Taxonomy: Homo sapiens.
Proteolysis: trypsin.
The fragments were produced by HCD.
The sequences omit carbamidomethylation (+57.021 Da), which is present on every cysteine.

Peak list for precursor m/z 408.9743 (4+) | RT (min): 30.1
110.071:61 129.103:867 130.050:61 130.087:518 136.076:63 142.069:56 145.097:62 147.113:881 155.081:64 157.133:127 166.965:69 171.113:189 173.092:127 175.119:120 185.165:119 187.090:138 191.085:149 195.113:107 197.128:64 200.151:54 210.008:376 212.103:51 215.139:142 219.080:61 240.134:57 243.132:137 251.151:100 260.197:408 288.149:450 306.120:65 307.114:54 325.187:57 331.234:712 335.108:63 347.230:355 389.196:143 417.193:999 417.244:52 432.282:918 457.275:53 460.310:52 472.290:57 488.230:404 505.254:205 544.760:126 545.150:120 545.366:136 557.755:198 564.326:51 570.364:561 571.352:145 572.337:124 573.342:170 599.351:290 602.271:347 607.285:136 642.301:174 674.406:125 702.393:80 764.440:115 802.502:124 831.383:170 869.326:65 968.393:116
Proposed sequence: RMEANTQKEITALK
Probability correct: 99%
Modifications: none; Formula: C68H121N21O23S; Monoisotopic mass: 1631.8665 Da; Taxon: Homo sapiens; Order not fixed by the main ion series: R1-M2, T6-Q7
Fragment matches: y1-H2O at 129.103 | y1-NH3 at 130.087 | internal TA-CO at 145.097 | y1 at 147.113 | internal TA-H2O at 155.081 | internal TA at 173.092 | internal IT-H2O at 197.128 | internal IT at 215.139 | internal EI at 243.132 | y2 at 260.197 | b2 at 288.149 | y3 at 331.234 | a3 at 389.196 | b3 at 417.193 | y4 at 432.282 | y8-NH3(2+) at 457.275 | b4 at 488.230 | b9(2+) at 544.760 | y5 at 545.366 | y10-H2O(2+) at 564.326 | b5 at 602.271 | y6 at 674.406 | y7 at 802.502 | b7 at 831.383